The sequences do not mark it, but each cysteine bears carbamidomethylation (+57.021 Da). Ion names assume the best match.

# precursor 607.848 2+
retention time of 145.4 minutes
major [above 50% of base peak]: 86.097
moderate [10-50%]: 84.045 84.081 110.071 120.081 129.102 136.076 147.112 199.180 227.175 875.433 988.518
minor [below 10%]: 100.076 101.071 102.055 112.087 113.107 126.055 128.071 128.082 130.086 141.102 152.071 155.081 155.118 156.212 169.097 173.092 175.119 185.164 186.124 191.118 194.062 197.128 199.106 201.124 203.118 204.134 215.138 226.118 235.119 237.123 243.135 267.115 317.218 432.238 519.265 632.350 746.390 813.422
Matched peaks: 175.119 [y1 +R], 432.238 [y3 +AW], 519.265 [y4 +S], 632.350 [y5 +I], 746.390 [y6 +N], 875.433 [y7 +E], 988.518 [y8 +L], 227.175 [b2 +II], 199.180 [a2], 201.124 [internal-IS], 215.138 [internal-LE-CO], 243.135 [internal-LE], 84.045 [imm. E-H2O], 86.097 [imm. L/I], 102.055 [imm. E], 112.087 [imm. R-NH3]
Sequence: IILENISAWR
How sure: secure, 99%
Elemental formula: C56H91N15O15 | Calculated mass: 1213.6819 Da | Intensity explained: 52% | Bond coverage: 7 of 9 | Observed mass: 1213.681 Da

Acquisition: The sample was prepared from Taeniopygia guttata. Experimental condition: run type: fraction series; extract: RIPA buffer protein extract, SDS-PAGE in-gel tryptic digest. The digesting enzyme was trypsin. Spectra from Q Exactive, fragmentation method HCD.